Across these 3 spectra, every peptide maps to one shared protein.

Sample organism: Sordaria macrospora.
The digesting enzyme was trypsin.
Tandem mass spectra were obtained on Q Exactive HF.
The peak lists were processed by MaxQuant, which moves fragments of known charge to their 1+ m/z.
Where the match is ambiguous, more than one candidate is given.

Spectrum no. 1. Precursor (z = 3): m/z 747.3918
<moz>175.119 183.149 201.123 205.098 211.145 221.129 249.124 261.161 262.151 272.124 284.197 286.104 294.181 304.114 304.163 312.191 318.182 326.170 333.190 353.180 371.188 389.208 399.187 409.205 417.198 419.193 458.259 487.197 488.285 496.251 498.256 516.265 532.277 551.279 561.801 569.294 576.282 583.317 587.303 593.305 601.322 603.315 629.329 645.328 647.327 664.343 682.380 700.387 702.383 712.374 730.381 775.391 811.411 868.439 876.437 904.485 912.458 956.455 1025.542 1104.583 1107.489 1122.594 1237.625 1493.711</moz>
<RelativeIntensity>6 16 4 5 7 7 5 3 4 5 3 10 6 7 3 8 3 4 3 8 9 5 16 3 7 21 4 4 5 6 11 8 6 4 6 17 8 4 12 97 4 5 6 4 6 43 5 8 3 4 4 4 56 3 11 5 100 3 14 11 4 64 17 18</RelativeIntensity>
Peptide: ESSLVAIFGVDPITFAPYASR
Confidence in the match: high, 99%
Fragment annotation: 175.119 y1; 262.151 y2; 333.190 y3; 496.251 y4; 593.305 y5; 664.343 y6; 811.411 y7; 912.458 y8; 1025.542 y9; 1122.594 y10; 561.801 y10(2+); 1237.625 y11; 304.114 b3; 417.198 b4; 516.265 b5; 587.303 b6; 700.387 b7; 904.485 b9; 576.282 y5-NH3; 1104.583 y10-H2O; 286.104 b3-H2O; 399.187 b4-H2O; 498.256 b5-H2O; 569.294 b6-H2O; 682.380 b7-H2O; 183.149 int. PI-CO; 201.123 int. SL; 205.098 int. FG; 211.145 int. PI; 221.129 int. TF-CO; 249.124 int. TF; 261.161 int. IF; 272.124 int. GVD; 284.197 int. LVA; 294.181 int. PIT-H2O; 304.163 int. FGV; 312.191 int. PIT; 318.182 int. IFG; 326.170 int. DPI; 419.193 int. FGVD

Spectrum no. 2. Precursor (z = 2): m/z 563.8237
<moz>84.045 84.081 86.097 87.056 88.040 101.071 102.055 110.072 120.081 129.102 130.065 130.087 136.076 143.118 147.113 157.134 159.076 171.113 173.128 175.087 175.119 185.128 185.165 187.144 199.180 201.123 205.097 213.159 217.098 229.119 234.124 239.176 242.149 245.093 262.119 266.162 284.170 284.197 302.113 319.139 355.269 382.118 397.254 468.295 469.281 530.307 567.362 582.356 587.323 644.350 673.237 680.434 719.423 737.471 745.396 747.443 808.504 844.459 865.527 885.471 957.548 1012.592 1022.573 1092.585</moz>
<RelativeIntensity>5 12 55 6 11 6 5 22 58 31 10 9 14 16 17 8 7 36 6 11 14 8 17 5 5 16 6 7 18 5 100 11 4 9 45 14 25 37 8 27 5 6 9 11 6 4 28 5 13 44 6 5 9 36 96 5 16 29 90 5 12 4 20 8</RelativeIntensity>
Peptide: NFGAGIVALHK
Confidence in the match: high, 99%
Fragment annotation: 147.113 y1; 284.170 y2; 397.254 y3; 468.295 y4; 567.362 y5; 680.434 y6; 737.471 y7; 808.504 y8; 865.527 y9; 1012.592 y10; 262.119 b2; 319.139 b3; 129.102 y1-H2O; 130.087 y1-NH3; 266.162 y2-H2O; 245.093 b2-NH3; 302.113 b3-NH3; 87.056 a1; 234.124 a2; 143.118 int. GI-CO; 157.134 int. AL-CO; 171.113 int. GI; 185.128 int. AL; 185.165 int. IV-CO; 205.097 int. FG; 213.159 int. IV; 242.149 int. AGI; 284.197 int. IVA; 84.081 imm K-NH3; 86.097 imm L/I; 110.072 imm H; 120.081 imm F

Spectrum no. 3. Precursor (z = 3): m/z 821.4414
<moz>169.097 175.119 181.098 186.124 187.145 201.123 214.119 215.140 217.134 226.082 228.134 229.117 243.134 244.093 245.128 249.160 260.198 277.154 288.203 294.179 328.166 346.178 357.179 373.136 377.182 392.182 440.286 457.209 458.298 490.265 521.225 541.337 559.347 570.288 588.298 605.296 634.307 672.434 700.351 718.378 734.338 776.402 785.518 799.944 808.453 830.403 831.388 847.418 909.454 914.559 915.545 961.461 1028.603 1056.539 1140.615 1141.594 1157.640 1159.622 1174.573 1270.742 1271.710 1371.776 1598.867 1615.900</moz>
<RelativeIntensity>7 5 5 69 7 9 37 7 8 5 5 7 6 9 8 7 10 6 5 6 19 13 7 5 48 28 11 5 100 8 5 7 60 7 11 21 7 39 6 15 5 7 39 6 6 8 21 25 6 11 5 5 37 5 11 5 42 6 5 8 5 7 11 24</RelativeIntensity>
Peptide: NVYLDIEPFTIENELLTPTLK
Confidence in the match: high, 99%
Fragment annotation: 260.198 y2; 458.298 y4; 559.347 y5; 672.434 y6; 785.518 y7; 914.559 y8; 1028.603 y9; 1157.640 y10; 1270.742 y11; 1371.776 y12; 1615.900 y14; 808.453 y14(2+); 214.119 b2; 377.182 b3; 490.265 b4; 605.296 b5; 718.378 b6; 847.418 b7; 440.286 y4-H2O; 541.337 y5-H2O; 1140.615 y10-NH3; 1598.867 y14-NH3; 799.944 y14-NH3(2+); 830.403 b7-NH3; 1174.573 b10-H2O; 186.124 a2; 187.145 int. TI-CO; 201.123 int. LD-CO; 215.140 int. TI; 217.134 int. PF-CO; 226.082 int. EN-H2O; 229.117 int. LD; 243.134 int. IE; 244.093 int. EN; 245.128 int. PF; 249.160 int. YL-CO; 277.154 int. YL; 328.166 int. PFT-H2O; 346.178 int. PFT; 357.179 int. IEN; 373.136 int. ENE; 392.182 int. YLD

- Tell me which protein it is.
  AMP-dependent synthetase/ligase domain-containing protein (SMACR_02381, A0A8S8ZQL4).

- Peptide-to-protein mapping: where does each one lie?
  NFGAGIVALHK (108-118), ESSLVAIFGVDPITFAPYASR (586-606), NVYLDIEPFTIENELLTPTLK (654-674).

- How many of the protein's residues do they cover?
  53 of 705 residues; coverage 8%.